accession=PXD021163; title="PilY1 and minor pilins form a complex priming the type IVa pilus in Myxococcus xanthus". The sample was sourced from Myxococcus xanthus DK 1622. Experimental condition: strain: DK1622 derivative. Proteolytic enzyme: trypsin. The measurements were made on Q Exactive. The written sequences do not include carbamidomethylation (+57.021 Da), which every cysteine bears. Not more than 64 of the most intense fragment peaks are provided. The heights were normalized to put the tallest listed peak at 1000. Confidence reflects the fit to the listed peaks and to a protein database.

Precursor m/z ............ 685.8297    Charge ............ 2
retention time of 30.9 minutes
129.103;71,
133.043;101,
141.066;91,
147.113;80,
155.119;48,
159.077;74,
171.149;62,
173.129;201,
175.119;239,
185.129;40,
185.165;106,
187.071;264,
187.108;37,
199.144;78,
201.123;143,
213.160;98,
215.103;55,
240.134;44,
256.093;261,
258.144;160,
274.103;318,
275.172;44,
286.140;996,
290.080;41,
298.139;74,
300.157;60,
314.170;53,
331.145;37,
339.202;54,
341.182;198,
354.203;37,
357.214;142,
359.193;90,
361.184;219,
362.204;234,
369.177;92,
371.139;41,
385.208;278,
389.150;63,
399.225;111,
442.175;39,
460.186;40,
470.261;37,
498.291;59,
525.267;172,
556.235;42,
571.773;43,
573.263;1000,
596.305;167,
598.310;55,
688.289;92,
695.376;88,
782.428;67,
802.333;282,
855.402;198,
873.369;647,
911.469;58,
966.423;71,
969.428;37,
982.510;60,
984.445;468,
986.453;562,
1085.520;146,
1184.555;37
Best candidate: ADVVLANDPDADR
Confidence: secure
Close rivals: nothing close
Chemical formula: C56H91N17O23 | Monoisotopic mass: 1369.6474 Da | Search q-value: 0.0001 | Organism: Myxococcus xanthus | Measured neutral mass: 1369.645 Da
Annotation: a2 = 159.077 | int VV-CO = 171.149 | y1 = 175.119 | int LA = 185.129 | int VL-CO = 185.165 | b2 = 187.071 | int DV-CO = 187.108 | int VV = 199.144 | int VL = 213.160 | int DV = 215.103 | a3 = 258.144 | b3 = 286.140 | int DVV = 314.170 | a4 = 357.214 | y3 = 361.184 | b4 = 385.208 | b5 = 498.291 | y5-NH3 = 556.235 | y5 = 573.263 | y6 = 688.289 | y7 = 802.333 | y8 = 873.369 | y9-NH3 = 969.428 | y9 = 986.453 | y10 = 1085.520
Probable second peptide in the scan: ADSIECVAYSQK, charge 2, m/z 685.82; its peaks: y1 = 147.113 | b3 = 274.103 | y2 = 275.172 | y3 = 362.204 | y4 = 525.267 | y5 = 596.305 | y6 = 695.376 | y7 = 855.402 | y8 = 984.445 | y10 = 1184.555